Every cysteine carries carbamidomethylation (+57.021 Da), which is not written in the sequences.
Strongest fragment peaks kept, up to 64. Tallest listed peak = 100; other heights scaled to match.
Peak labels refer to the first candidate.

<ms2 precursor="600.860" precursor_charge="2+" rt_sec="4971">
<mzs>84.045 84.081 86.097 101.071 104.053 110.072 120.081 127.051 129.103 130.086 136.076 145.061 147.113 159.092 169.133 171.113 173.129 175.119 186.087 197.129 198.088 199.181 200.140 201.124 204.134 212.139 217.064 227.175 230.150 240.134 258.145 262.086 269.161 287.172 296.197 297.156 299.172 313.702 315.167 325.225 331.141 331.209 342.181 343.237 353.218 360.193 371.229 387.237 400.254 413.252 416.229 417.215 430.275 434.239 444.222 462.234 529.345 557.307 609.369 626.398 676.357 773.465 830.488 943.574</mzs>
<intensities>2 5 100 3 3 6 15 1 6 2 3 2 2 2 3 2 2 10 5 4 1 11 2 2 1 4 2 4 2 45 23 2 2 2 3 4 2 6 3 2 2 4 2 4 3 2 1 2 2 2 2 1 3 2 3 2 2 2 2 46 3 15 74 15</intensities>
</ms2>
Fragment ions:
86.097 immonium L/I
830.488 y8
626.398 y6
240.134 b3-18
258.145 b3
943.574 y9
120.081 immonium F
773.465 y7
199.181 int(LI-28)
175.119 y1
313.702 y6^2+
197.129 int(PV)
343.237 a4
331.209 y3
227.175 int(LI)
353.218 b4-18
296.197 int(PVV)
169.133 int(PV-28)
430.275 y4
609.369 y6-17
201.124 int(SL)
171.113 int(IG)
413.252 y4-17
529.345 y5
173.129 int(SL-28)
557.307 b6-18
387.237 y7^2+
230.150 a3
145.061 b2
127.051 b2-18
371.229 b4
Peptide candidates: {"GSLIGFPVVGVR": "99%"}
PTMs: none
Intensity explained: 83%
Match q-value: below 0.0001
Protein: Elongation factor G 1 (fusA1, Q1D9P5)
Protein positions: 554-565
Protein's organism: Myxococcus xanthus
Precursor neutral mass: 1199.705 Da
Order not shown by the fragments: G1-S2, G10-V11

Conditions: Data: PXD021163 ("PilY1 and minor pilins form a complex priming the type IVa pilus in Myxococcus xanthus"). Source organism: Myxococcus xanthus DK 1622. Conditions of this sample: strain: DK1622 derivative. The digest was prepared with trypsin. Recorded on Q Exactive.